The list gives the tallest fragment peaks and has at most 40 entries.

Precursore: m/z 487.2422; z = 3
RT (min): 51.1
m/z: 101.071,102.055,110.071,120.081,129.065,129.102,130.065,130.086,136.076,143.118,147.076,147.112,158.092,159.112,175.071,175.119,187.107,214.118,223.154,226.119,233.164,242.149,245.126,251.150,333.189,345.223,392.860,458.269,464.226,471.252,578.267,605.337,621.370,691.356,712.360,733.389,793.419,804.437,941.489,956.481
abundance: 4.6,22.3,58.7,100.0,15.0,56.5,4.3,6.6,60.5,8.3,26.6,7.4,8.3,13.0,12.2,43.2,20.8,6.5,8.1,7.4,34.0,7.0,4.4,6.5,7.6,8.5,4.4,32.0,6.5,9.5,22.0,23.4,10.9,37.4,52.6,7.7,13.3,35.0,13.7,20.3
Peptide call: SSVNMHLLNMGTR [99%]
Mods: none
Chemical formula: C59H102N20O19S2
Monoisotopic mass: 1458.7072 Da
Precursor error: -1.6 ppm
Intensity explained: 33%
Bonds covered: 8 of 12
Residues the ladder does not order: V3-M5, G11-T12
Assignments: imm. H = 110.071 | a2 = 147.076 | y1-NH3 = 158.092 | b2 = 175.071 | y1 = 175.119 | y3 = 333.189 | y4 = 464.226 | y8++ = 471.252 | y5 = 578.267 | y6 = 691.356 | y7 = 804.437 | y8 = 941.489
Probably mixed in: VYDKYGDYIGIR, 3+, precursor 487.92. Ions: y3 = 345.223 | y5 = 621.370 | y7 = 793.419 | y8 = 956.481

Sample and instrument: The sample is from Arabidopsis thaliana. Liquid-grown seedling roots treated with NAA; DTSSP crosslinking, microsome solubilisation in CHAPS, anti-GFP magnetic bead co-IP; short SDS-PAGE, in-gel trypsin digestion; C18 nanoLC 60 min gradient, Q Exactive HF, top-12 HCD. Sample conditions: strain: Col-0; material: roots; treatment: naphthyl acetic acid; dose: 5 µM; time: 3 days after treatment (17 days growth); medium: 0.3x Murashige and Skoog, 1% sucrose, liquid; extract: anti-GFP co-immunoprecipitation of crosslinked microsomes. Protein cleavage by trypsin.